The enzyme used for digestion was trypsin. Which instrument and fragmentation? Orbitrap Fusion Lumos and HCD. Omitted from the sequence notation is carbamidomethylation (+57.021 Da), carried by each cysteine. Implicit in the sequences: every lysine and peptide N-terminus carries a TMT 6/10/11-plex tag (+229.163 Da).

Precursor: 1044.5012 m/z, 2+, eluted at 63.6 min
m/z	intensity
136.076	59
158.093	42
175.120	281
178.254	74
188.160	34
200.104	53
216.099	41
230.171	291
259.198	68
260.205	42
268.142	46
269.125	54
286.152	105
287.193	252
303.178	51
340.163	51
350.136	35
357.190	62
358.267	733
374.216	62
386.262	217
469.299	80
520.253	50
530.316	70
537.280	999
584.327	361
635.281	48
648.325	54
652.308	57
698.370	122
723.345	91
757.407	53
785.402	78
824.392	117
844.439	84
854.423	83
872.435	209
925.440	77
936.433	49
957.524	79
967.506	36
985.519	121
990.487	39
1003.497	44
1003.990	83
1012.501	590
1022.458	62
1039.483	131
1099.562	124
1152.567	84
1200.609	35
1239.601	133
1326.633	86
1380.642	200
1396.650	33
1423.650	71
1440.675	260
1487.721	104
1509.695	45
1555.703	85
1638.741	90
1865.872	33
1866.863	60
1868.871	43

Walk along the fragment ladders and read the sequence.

The neutral mass of the precursor (m/z 1044.5012, 2+) is 2086.988 Da.

y series, reading in from the C-terminus, initial value water plus a proton (19.018):
y1 175.120: +156.102 = R
y2 303.178: +128.058 = Q
y3 374.216: +71.038 = A
y4 537.280: +163.064 = Y
y5 652.308: +115.028 = D
y6 723.345: +71.037 = A
y7 824.392: +101.047 = T
y8 925.440: +101.048 = T
y9 1039.483: +114.043 = N
y10 1152.567: +113.084 = L/I
y11 1239.601: +87.034 = S
y12 1326.633: +87.032 = S
y13 1440.675: +114.042 = N
y14 1555.703: +115.028 = D
Subtracting the last y ion from MH+: 532.29 = a mass that would fit M(+15.99) + R, after taking off the terminal +229.16

b series | from N-terminus | start H+ (1.007):
b1 287.193: +286.186 = G with the terminal +229.16
b2 386.262: +99.069 = V
b4 648.325: +262.063 = a mass that would fit D + M(+15.99), or M + M
b(n) 936.433: +288.108 = a mass that would fit C(+57.02) + Q

b 386.262 plus y 1555.703 differs from the neutral mass plus two protons by 147.04 = M(+15.99)

This spectrum was matched to GVM[Oxidation]DNSSINTTADYAQR, which has a computed mass of 2086.979 Da. Caveat: nothing in these steps tells L from I.

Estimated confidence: confident, 99%
Ion assignments:
136.076: immonium Y
158.093: y1-NH3
175.120: y1
200.104: internal-AQ
216.099: internal-NT
230.171: whole tag
259.198: a1
286.152: y2-NH3
287.193: b1
303.178: y2
350.136: internal-ADY
357.190: y3-NH3
358.267: a2
374.216: y3
386.262: b2
469.299: b3-CH4SO
537.280: y4
584.327: b4-CH4SO
635.281: y5-NH3
648.325: b4
652.308: y5
698.370: b5-CH4SO
723.345: y6
785.402: b6-CH4SO
824.392: y7
872.435: b7-CH4SO
925.440: y8
936.433: b7
985.519: b8-CH4SO
1012.501: prec-CH4SO++
1022.458: y9-NH3
1039.483: y9
1099.562: b9-CH4SO
1152.567: y10
1200.609: b10-CH4SO
1239.601: y11
1326.633: y12
1423.650: y13-NH3
1440.675: y13
1487.721: b13-CH4SO
1555.703: y14
1638.741: y15-CH4SO